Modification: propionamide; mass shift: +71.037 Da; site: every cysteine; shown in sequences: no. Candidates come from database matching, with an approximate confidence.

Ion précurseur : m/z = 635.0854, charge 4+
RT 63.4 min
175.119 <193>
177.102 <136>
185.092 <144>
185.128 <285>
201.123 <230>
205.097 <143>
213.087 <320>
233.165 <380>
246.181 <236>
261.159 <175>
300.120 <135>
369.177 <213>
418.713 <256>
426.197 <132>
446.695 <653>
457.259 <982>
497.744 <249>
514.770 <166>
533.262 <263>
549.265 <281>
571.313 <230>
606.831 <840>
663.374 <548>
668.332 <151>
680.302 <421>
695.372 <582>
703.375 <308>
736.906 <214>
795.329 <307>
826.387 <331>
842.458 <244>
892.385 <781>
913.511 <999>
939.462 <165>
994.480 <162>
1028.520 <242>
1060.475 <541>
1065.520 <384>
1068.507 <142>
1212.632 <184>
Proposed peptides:
1. TGPPKDVPSDAFIALDPLGDREVK, 0.90
Modifications: none
Molecular formula: C113H181N29O37
Calculated mass: 2536.3173 Da
Intensity explained: 60%
Backbone bonds with an ion: 10 of 23
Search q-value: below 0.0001
Source protein: DAB adaptor protein 2 (DAB2, F1N371)
Position in protein: 624-647
Peak labels:
185.09 → int PS
185.13 → int IA
213.09 → int DP
233.17 → int FI-CO
246.18 → y2
261.16 → int FI
300.12 → int PSD
457.26 → y8++
497.74 → b10++
514.77 → y9++
533.26 → b11++
571.31 → y10++
606.83 → y11++
663.37 → y12++
668.33 → int PLGDRE
695.37 → b7
703.38 → y6
736.91 → y13++
913.51 → y8
994.48 → b10
1028.52 → y9
1065.52 → b11
Likely co-fragmented peptide: GFIGPGVDVPAPDMSTGER [z=3] - y1 175.12, b2 205.10, y5 549.27, y6 680.30, y7 795.33, y8 892.39, y10 1060.48

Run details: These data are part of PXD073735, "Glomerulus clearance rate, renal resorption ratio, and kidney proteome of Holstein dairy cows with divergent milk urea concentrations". The biological material was derived from Bos taurus. The sample: strain: German Holstein; material: kidney cortex and medulla; medium: total mixed ration, 15% crude protein. Digested with trypsin. Acquisition was done on Q Exactive HF.